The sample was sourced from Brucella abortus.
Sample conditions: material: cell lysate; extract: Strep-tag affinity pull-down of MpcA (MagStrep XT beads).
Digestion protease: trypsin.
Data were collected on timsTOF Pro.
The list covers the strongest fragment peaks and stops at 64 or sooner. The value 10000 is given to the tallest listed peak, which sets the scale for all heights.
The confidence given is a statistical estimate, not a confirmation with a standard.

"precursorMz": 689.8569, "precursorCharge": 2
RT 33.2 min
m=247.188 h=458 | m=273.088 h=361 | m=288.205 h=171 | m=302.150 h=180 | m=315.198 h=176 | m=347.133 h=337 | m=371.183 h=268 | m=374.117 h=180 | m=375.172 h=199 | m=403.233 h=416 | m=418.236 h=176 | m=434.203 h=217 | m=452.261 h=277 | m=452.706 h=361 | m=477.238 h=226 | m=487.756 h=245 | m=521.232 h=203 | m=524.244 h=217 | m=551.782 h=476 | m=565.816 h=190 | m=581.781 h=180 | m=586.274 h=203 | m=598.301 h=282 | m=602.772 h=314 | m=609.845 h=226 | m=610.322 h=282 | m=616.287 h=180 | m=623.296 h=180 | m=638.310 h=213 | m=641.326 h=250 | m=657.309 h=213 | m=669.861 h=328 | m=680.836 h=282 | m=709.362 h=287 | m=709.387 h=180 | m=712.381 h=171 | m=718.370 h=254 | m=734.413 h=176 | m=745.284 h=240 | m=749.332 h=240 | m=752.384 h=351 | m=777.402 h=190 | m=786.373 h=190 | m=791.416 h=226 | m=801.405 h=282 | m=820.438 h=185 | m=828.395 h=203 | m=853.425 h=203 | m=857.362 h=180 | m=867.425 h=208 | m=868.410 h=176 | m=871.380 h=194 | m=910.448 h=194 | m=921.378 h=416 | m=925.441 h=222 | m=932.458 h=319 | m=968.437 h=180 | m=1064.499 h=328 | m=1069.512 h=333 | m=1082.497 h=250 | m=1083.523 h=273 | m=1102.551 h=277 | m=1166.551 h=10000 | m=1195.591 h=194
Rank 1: VIPGFM[+15.9949]AQTGDVK, 90%
Modified residues: oxidation on M6 | Chemical formula: C61H99N15O19S | Intensity explained: 45% | Neutral mass: 1377.699 Da | Order not shown by the fragments: V1-I2, G4-M6, A7-T9, G10-K13
Peak assignments:
  302.150 PGF internal
  418.236 y4
  718.370 y7
  801.405 y8-CH4SO
  1069.512 y10
  1102.551 y11-CH4SO
  1166.551 y11